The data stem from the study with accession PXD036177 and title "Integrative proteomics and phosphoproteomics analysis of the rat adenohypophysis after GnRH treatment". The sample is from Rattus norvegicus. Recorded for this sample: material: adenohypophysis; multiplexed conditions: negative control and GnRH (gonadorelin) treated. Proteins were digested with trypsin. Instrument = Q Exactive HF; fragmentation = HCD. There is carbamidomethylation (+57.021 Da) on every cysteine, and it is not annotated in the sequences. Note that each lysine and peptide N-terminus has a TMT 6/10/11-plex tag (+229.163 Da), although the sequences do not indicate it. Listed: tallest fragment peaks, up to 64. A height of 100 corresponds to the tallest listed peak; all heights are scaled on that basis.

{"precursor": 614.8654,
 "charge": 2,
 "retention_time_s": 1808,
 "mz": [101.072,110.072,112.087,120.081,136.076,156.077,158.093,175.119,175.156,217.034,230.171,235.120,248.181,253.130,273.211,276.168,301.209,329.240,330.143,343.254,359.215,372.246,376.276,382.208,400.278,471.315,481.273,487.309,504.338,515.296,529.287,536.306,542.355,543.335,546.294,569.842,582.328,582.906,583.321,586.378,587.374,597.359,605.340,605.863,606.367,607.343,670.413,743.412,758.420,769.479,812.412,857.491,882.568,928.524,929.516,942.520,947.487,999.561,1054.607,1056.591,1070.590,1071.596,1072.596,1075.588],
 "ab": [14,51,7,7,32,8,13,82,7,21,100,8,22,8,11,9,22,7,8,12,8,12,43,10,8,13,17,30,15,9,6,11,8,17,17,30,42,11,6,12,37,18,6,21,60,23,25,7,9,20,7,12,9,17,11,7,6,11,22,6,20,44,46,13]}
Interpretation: AAVAQVIGDR
Assignment confidence: confident, 99%
Competing matches: none close
Calculated monoisotopic mass: 1227.7138 Da
Mass error: +2.0 ppm
Intensity explained: 34%
Cleavages seen: 8 of 9
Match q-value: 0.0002
Measured neutral mass: 1227.716 Da
Peak annotations:
101.072 Imm-Q
112.087 Imm-R-NH3
158.093 y1-NH3
175.119 y1
230.171 tag ion
273.211 a1
301.209 b1
330.143 y3-NH3
372.246 b2
471.315 b3
542.355 b4
605.863 prec-H2O^2
670.413 b5
758.420 y7
769.479 b6
857.491 y8
882.568 b7
928.524 y9
1054.607 b9